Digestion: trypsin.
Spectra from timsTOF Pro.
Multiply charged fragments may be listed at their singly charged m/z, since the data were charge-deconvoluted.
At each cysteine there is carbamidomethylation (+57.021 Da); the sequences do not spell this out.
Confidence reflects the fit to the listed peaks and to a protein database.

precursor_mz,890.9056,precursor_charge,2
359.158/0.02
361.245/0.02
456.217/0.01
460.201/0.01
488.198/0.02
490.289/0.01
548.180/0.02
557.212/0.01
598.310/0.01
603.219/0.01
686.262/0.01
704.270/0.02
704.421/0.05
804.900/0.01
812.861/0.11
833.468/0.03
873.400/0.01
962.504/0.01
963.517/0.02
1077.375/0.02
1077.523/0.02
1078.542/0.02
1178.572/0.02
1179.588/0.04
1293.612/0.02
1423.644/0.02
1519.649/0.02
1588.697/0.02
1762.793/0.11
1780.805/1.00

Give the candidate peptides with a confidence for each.
GVSDEDTDEEK[+86.0368]ETLK
How sure: good
Lower-ranked matches: none

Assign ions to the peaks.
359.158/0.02 b4
361.245/0.02 y3
456.217/0.01 n/a
460.201/0.01 a5
488.198/0.02 b5
490.289/0.01 y4
548.180/0.02 n/a
557.212/0.01 n/a
598.310/0.01 n/a
603.219/0.01 b6
686.262/0.01 b7-H2O
704.270/0.02 b7
704.421/0.05 y5
804.900/0.01 n/a
812.861/0.11 y13^2
833.468/0.03 y6
873.400/0.01 n/a
962.504/0.01 y7
963.517/0.02 n/a
1077.375/0.02 b10
1077.523/0.02 y8
1078.542/0.02 n/a
1178.572/0.02 y9
1179.588/0.04 n/a
1293.612/0.02 y10
1423.644/0.02 n/a
1519.649/0.02 y12-H2O
1588.697/0.02 n/a
1762.793/0.11 n/a
1780.805/1.00 precursor

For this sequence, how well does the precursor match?
With a calculated m/z of 890.9022, the error comes to +3.8 ppm.

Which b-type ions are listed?
b4, b5, b6, b7 and b10.

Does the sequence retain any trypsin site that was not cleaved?
No missed sites.

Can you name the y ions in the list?
y3, y4, y5, y6, y7, y8, y9, y10 and y13.